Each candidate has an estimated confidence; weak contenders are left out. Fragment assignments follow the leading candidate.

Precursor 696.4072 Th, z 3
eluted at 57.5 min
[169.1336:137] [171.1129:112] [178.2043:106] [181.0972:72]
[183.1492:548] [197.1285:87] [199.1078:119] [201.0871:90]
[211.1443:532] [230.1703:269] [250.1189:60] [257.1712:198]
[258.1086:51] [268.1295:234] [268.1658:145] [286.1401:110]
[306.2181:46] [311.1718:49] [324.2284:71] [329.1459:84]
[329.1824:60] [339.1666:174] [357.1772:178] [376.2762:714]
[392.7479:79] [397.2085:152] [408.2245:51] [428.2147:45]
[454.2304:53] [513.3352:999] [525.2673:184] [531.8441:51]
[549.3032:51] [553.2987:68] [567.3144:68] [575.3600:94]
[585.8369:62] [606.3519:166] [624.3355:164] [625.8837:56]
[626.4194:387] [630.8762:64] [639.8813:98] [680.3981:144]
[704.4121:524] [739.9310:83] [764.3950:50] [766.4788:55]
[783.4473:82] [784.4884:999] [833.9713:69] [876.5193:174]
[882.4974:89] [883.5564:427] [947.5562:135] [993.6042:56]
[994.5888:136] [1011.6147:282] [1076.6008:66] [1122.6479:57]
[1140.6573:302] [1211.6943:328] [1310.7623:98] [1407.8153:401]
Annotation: 169.1336 PV-CO internal | 171.1129 VA internal | 181.0972 PT-H2O internal | 183.1492 a2 | 197.1285 PV internal | 199.1078 PT internal | 201.0871 AE internal | 211.1443 b2 | 230.1703 whole tag | 257.1712 y2++ | 258.1086 EQ internal | 268.1295 PTS-H2O internal | 268.1658 APV internal | 286.1401 PTS internal | 306.2181 b3-H2O | 324.2284 b3 | 329.1459 AEQ internal | 339.1666 EQV-H2O internal | 357.1772 EQV internal | 376.2762 y1 | 392.7479 y5++ | 397.2085 PVAE internal | 428.2147 VAEQ internal | 454.2304 PTSAP internal | 513.3352 y2 | 525.2673 PVAEQ internal | 553.2987 PTSAPV internal | 567.3144 PLPTSA internal | 606.3519 y9++ | 624.3355 PVAEQV internal | 626.4194 y3 | 680.3981 b7 | 704.4121 y11++ | 739.9310 y12++ | 766.4788 y5-H2O | 783.4473 y13++ | 784.4884 y5 | 833.9713 y14++ | 876.5193 b9 | 882.4974 y15++ | 883.5564 y6 | 947.5562 b10 | 993.6042 y7-H2O | 994.5888 y7-NH3 | 1011.6147 y7 | 1076.6008 b11 | 1122.6479 y8-H2O | 1140.6573 y8 | 1211.6943 y9 | 1310.7623 y10 | 1407.8153 y11
Interpretation: IPLPTSAPVAEQVSALHK[+229.1629] (0.99)
Modifications: a TMT 6/10/11-plex tag on K18
Elemental formula: C92[13C]4H160N23[15N]O27
Calculated monoisotopic mass: 2086.1989 Da
Precursor error: +0.4 ppm
Explained intensity: 93%
Cleavages seen: 15 of 17
Protein: Beta-ureidopropionase (Upb1, Q8VC97)
Protein positions: 81-98
Precursor neutral mass: 2086.200 Da
Order not shown by the fragments: I1-P2, S14-A15

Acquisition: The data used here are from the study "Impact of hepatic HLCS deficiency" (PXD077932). Sample organism: Mus musculus. Recorded for this sample: run type: fraction series; material: liver; genotype: Hlcs floxed; time: 24 h fasted; tmt mix: eGFP-injected control and iCre-injected Hlcs liver knockout; fraction: 4. Digested with trypsin. Fragmentation by HCD; spectra measured on Orbitrap Fusion Lumos.